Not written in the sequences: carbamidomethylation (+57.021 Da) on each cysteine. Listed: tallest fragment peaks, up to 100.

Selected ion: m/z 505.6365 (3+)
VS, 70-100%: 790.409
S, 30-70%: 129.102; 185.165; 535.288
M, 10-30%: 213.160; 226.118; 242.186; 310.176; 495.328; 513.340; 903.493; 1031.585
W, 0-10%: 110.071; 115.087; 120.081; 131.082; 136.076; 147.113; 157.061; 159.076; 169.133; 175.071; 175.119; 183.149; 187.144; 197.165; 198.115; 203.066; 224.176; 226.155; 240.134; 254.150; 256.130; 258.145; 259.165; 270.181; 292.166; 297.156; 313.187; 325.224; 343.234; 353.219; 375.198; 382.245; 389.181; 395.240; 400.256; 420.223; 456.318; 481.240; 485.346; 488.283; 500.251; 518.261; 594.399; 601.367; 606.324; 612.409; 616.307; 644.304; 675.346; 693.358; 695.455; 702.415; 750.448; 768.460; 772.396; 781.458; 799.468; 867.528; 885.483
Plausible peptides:
1) LVGTIKLPSAPQYK (prob. 0.99)
Formula: C71H119N17O19 | Matched intensity: 76% | Bonds covered: 10 of 13 | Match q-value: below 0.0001 | Observed mass: 1513.888 Da | Stretches of unproven order: L1-V2, T4-I5, P11-Q12
Interpreted peaks:
129.10 y1-H2O
131.08 int GT-CO
136.08 immonium Y
147.11 y1
159.08 int GT
185.17 a2
213.16 b2
226.12 int PQ
240.13 int VGT-H2O
242.19 a3
256.13 int PSA
258.15 int VGT
270.18 b3
292.17 y2-H2O
297.16 int APQ
310.18 y2
325.22 int TIK-H2O
343.23 int TIK
353.22 b4-H2O
389.18 int PQY
400.26 int GTIK
420.22 y3-H2O
456.32 int TIKL
481.24 int PSAPQ
518.26 y4-NH3
535.29 y4
594.40 b6-H2O
606.32 y5
612.41 b6
644.30 int PSAPQY
675.35 y6-H2O
693.36 y6
772.40 y7-H2O
790.41 y7
885.48 y8-H2O
903.49 y8
1031.59 y9
Apparently also in the isolation window: SDDGKTLPTLLAER/3 at m/z 505.94, with y1 175.12, b2 203.07, y3 375.20, y4 488.28, y5 601.37, y6 702.42, y7 799.47

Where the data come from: The sample comes from Schistosoma mansoni. Sample conditions: material: esophageal fragment; time: adult, 45 days after mouse infection. Protease used: trypsin.